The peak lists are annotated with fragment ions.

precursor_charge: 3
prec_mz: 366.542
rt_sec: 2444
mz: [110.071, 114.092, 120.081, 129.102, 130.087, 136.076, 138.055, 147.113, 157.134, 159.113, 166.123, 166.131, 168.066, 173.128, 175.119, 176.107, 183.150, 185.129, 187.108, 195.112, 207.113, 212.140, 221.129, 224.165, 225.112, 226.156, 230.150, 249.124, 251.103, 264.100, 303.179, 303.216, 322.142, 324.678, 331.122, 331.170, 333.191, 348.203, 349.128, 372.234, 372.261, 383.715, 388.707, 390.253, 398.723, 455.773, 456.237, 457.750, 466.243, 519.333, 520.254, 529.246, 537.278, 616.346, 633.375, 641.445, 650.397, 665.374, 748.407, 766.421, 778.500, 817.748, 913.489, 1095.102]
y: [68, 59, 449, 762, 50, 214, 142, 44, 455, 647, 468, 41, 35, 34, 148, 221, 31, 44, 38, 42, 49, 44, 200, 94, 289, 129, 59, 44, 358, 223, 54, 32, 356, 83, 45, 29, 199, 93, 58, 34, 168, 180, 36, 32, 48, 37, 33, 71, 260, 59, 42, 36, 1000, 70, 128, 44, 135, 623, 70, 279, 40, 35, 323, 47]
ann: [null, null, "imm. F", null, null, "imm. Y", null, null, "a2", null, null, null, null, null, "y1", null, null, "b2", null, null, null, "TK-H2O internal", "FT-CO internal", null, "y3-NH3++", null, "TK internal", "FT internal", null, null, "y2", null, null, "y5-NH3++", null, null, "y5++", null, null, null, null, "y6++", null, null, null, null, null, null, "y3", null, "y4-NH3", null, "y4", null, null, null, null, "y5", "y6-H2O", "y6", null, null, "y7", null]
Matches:
- AIFTKAYQR | 99%
Modified residues: none
Intensity explained: 49%
Taxon: Homo sapiens
Observed mass: 1096.604 Da
Residues the ladder does not order: A1-I2

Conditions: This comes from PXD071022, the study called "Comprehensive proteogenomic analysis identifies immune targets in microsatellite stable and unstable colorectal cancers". The sample was prepared from Homo sapiens. Conditions of this sample: material: primary tumor tissue (colon); clinical group: colorectal adenocarcinoma; extract: HLA class I peptides (W6/32 immunoprecipitation). Digestion protocol: none (no protease). Instrument of acquisition: Orbitrap Ascend.